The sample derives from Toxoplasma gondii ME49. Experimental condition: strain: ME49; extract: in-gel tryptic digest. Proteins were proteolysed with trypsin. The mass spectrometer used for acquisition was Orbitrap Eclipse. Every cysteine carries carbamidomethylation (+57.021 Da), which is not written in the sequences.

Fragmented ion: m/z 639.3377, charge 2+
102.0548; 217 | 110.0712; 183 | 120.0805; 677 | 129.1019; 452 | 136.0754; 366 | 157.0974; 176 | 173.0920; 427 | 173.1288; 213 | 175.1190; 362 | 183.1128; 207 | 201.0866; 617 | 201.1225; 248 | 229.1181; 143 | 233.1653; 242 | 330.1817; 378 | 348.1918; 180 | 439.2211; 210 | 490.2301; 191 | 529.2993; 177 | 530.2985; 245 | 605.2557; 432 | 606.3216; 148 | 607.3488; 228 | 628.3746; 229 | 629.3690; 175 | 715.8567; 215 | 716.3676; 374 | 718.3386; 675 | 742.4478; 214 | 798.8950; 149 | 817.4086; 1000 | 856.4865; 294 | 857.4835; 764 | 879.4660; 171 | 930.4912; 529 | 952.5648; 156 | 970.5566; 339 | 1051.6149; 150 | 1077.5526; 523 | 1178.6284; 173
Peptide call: VTFIVLDEADR [90%]
Calculated mass: 1276.6663 Da
Mass error: -4.3 ppm
Intensity explained: 55%
Backbone bonds with an ion: 7 of 10
From protein: RNA helicase (TGME49_221660, S8GJH3)
Protein positions: 1166-1176
Protein's organism: Toxoplasma gondii
Observed mass: 1276.661 Da
Stretches of unproven order: V1-T2, E8-D10
Explained peaks:
ion	m/z
y1	175.1190
y4	490.2301
y5	605.2557
y6	718.3386
y7	817.4086
y8	930.4912
y9	1077.5526
b2	201.1225
b3	348.1918
b2-H2O	183.1128
b3-H2O	330.1817
a2	173.1288
int. EA-CO	173.0920
int. EA	201.0866
int. LD	229.1181
Imm-E	102.0548
Imm-F	120.0805